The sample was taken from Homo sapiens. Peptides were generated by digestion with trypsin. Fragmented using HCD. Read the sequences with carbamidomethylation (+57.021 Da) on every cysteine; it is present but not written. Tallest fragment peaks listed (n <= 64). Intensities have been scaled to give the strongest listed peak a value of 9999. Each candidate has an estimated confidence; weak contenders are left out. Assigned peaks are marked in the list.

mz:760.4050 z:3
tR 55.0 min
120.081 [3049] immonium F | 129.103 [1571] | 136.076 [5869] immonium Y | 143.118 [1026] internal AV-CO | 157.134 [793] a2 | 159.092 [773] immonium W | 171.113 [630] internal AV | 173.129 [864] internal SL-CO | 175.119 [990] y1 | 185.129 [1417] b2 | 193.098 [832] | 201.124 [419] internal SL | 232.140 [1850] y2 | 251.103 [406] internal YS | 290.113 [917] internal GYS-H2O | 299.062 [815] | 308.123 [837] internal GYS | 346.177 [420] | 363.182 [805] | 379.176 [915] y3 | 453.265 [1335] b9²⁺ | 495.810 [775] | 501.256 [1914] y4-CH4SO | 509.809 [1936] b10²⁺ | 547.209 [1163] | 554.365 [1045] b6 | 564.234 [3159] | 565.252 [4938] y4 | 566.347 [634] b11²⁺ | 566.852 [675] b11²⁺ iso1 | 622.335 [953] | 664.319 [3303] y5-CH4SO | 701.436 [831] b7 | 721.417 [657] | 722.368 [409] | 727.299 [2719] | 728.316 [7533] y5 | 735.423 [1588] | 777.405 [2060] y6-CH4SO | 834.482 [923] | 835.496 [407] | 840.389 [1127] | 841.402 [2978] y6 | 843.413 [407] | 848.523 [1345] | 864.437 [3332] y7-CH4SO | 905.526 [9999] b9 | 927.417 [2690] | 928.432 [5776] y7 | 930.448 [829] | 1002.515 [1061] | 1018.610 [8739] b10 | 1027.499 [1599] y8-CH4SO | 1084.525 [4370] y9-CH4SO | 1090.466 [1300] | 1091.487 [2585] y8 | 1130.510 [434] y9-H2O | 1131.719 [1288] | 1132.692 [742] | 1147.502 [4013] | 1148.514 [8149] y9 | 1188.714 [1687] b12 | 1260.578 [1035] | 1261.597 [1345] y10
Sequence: LAVKAAFFGLLGYSLYWM[+15.9949]GR, firm
Modified residues: oxidation on M18
Formula: C111H163N25O25S
Monoisotopic mass: 2278.1973 Da
Error: -1.8 ppm
Cleavages seen: 14 of 19
From protein: TraB domain-containing protein (TRABD, Q9H4I3)
Species: Homo sapiens
Stretches of unproven order: L1-A2, V3-A6, F8-G9